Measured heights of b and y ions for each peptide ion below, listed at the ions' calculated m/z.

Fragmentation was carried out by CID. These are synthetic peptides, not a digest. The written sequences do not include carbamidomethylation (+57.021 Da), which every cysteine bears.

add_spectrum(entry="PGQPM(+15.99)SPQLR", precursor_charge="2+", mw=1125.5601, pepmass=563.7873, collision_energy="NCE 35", mz=[175.119,283.140,288.203,374.195,380.193,416.262,422.721,486.750,513.314,515.261,527.228,600.346,614.260,711.313,747.382,839.372,844.435,952.456,972.493,1029.515], rel=[18,359,15,7,12,15,166,29,123,14,42,80,29,4,26,11,999,37,12,35], ion=["y1","b3","y2","y6^2+","b4","y3","y7^2+","y8^2+","y4","y9^2+","b5","y5","b6","b7","y6","b8","y7","b9","y8","y9"])

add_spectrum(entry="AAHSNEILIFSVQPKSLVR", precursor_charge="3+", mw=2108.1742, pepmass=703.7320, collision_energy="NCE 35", mz=[241.111,274.187,280.140,350.229,362.175,367.172,387.271,414.259,418.717,463.793,474.303,475.259,481.215,507.309,580.843,592.309,602.398,610.258,637.385,699.451,723.342,750.469,754.399,814.990,818.446,827.510,836.426,872.012,915.528,918.504,926.578,949.510,968.039,984.057,1013.610,1019.576,1096.579,1160.679,1183.611,1273.763,1282.679,1386.847,1410.738,1499.931], rel=[3,11,83,63,17,31,16,30,32,28,60,63,24,80,186,52,59,64,89,147,70,134,13,224,35,191,166,319,999,23,77,574,24,78,116,5,47,84,16,19,6,8,12,2], ion=["b5^2+","y2","b3","y6^2+","b7^2+","b4","y3","y7^2+","b8^2+","y8^2+","y4","b9^2+","b5","y9^2+","y10^2+","b11^2+","y5","b6","y11^2+","y6","b7","y13^2+","b14^2+","y14^2+","b15^2+","y7","b8","y15^2+","y16^2+","b17^2+","y8","b9","b18^2+","y17^2+","y9","y18^2+","b10","y10","b11","y11","b12","y12","b13","y13"])

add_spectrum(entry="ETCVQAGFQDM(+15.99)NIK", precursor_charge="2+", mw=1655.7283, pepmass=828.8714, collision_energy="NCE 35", mz=[260.197,374.240,391.128,456.218,490.197,520.247,521.275,584.277,618.255,633.811,636.302,689.292,713.826,746.314,764.350,764.361,893.382,911.429,968.451,1021.441,1039.488,1136.468,1167.546,1266.615,1283.503,1397.546,1426.645,1510.630,1527.693], rel=[41,70,79,3,67,15,123,104,135,71,250,194,364,81,679,679,145,326,999,135,950,40,521,109,52,28,6,128,18], ion=["y2","y3","b3","y7^2+","b4","y9^2+","y4","y10^2+","b5","y11^2+","y5","b6","y12^2+","b7","y13^2+","y6","b8","y7","y8","b9","y9","b10","y10","y11","b11","b12","y12","b13","y13"])

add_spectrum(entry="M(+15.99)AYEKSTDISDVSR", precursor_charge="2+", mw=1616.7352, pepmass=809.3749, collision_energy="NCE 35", mz=[361.219,382.143,396.198,414.184,476.246,490.238,511.186,554.286,563.278,618.807,639.281,676.362,678.803,700.339,722.319,726.313,791.389,892.437,942.387,979.469,1055.471,1107.564,1142.503,1236.607,1257.530,1356.599,1399.670,1443.631,1470.707], rel=[192,107,18,13,41,245,83,124,171,34,35,457,60,100,21,117,999,161,184,498,72,132,7,101,94,6,34,31,4], ion=["y3","b3","y7^2+","b7^2+","y4","y9^2+","b4","y10^2+","y5","y11^2+","b5","y6","b12^2+","y12^2+","b13^2+","b6","y7","y8","b8","y9","b9","y10","b10","y11","b11","b12","y12","b13","y13"])

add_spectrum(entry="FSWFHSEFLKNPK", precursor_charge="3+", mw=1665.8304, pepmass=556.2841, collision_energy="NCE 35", mz=[235.108,243.655,244.166,300.197,353.161,358.208,373.732,421.187,438.253,461.198,481.769,486.303,534.732,550.298,568.255,591.274,599.388,623.833,655.322,705.314,712.343,716.872,746.456,760.388,760.870,792.346,875.499,921.389,962.531,1068.457,1099.589,1181.542,1309.636], rel=[70,16,30,8,8,42,81,64,13,15,85,63,88,322,12,10,34,370,25,22,68,999,38,481,481,9,12,25,17,9,4,6,1], ion=["b2","y4^2+","y2","y5^2+","b5^2+","y3","y6^2+","b3","y7^2+","b7^2+","y8^2+","y4","b8^2+","y9^2+","b4","b9^2+","y5","y10^2+","b10^2+","b5","b11^2+","y11^2+","y6","y12^2+","b12^2+","b6","y7","b7","y8","b8","y9","b9","b10"])